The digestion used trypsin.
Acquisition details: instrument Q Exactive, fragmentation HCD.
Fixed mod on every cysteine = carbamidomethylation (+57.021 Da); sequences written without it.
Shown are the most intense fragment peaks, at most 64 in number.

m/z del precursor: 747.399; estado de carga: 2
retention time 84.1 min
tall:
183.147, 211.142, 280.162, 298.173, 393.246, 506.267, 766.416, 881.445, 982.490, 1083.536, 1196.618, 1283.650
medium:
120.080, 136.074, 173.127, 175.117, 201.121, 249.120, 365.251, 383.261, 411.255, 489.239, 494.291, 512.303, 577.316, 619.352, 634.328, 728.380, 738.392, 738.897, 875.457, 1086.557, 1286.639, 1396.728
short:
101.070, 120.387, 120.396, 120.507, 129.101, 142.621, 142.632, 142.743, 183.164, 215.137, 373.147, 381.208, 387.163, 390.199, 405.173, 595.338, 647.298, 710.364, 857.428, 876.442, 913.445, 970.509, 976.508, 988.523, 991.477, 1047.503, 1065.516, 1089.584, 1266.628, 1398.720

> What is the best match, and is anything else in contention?
PLSITTDFIPSFR (prob. 0.99)

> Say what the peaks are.
175.117 y1; 506.267 y4; 619.352 y5; 766.416 y6; 881.445 y7; 982.490 y8; 1083.536 y9; 1196.618 y10; 1283.650 y11; 1396.728 y12; 211.142 b2; 298.173 b3; 411.255 b4; 512.303 b5; 728.380 b7; 988.523 b9; 489.239 y4-NH3; 1266.628 y11-NH3; 280.162 b3-H2O; 393.246 b4-H2O; 494.291 b5-H2O; 595.338 b6-H2O; 710.364 b7-H2O; 857.428 b8-H2O; 970.509 b9-H2O; 183.147 a2; 383.261 a4; 738.392 prec-H2O++; 173.127 internal-LS-CO; 201.121 internal-LS; 215.137 internal-IT; 120.080 immonium F; 738.897 prec-H2O++ isotope